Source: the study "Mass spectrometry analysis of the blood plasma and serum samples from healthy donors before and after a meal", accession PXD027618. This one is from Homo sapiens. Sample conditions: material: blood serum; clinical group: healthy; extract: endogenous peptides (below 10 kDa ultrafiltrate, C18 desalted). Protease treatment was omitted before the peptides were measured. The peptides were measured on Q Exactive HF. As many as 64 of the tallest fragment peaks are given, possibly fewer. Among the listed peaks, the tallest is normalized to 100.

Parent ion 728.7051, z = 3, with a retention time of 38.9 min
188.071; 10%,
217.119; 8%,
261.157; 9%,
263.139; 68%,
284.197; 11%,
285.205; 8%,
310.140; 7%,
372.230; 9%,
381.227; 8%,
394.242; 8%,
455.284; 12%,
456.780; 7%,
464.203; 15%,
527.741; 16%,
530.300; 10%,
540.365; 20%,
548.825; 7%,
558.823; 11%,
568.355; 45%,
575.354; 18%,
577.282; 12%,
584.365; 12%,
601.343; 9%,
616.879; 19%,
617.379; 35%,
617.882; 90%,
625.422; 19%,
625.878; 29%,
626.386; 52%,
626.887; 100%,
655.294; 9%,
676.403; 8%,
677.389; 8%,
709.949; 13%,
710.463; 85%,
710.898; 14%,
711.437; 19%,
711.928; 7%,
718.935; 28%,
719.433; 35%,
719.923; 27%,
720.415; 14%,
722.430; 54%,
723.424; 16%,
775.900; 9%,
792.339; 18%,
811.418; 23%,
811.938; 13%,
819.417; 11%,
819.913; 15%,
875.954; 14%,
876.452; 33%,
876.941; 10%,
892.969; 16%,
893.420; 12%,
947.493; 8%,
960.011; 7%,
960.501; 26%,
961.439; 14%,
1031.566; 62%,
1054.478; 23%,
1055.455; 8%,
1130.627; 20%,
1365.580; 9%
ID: RQLGLPGPPDVPDHAAYHPF
Assignment confidence: 90%
Modified residues: none; Elemental formula: C101H146N28O27; Error: +1.0 ppm; Share of listed intensity explained: 29%; Backbone bonds with an ion: 8 of 19; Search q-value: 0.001; Residues the ladder does not order: R1-L5, P6-G7, P8-D10, P12-A15, P19-F20
Peak identities:
188.071; 10% none,
217.119; 8% none,
261.157; 9% none,
263.139; 68% y2,
284.197; 11% int. LGL,
285.205; 8% none,
310.140; 7% int. PPD,
372.230; 9% none,
381.227; 8% b3-NH3,
394.242; 8% none,
455.284; 12% none,
456.780; 7% none,
464.203; 15% none,
527.741; 16% y9 2+,
530.300; 10% none,
540.365; 20% a5,
548.825; 7% none,
558.823; 11% none,
568.355; 45% b5,
575.354; 18% none,
577.282; 12% y10 2+,
584.365; 12% none,
601.343; 9% none,
616.879; 19% none,
617.379; 35% none,
617.882; 90% none,
625.422; 19% none,
625.878; 29% none,
626.386; 52% none,
626.887; 100% none,
655.294; 9% none,
676.403; 8% none,
677.389; 8% none,
709.949; 13% none,
710.463; 85% none,
710.898; 14% none,
711.437; 19% none,
711.928; 7% none,
718.935; 28% none,
719.433; 35% none,
719.923; 27% none,
720.415; 14% none,
722.430; 54% b7,
723.424; 16% none,
775.900; 9% b15 2+,
792.339; 18% none,
811.418; 23% b16 2+,
811.938; 13% none,
819.417; 11% none,
819.913; 15% none,
875.954; 14% none,
876.452; 33% none,
876.941; 10% none,
892.969; 16% b17 2+,
893.420; 12% none,
947.493; 8% none,
960.011; 7% none,
960.501; 26% none,
961.439; 14% none,
1031.566; 62% b10,
1054.478; 23% y9,
1055.455; 8% none,
1130.627; 20% b11,
1365.580; 9% none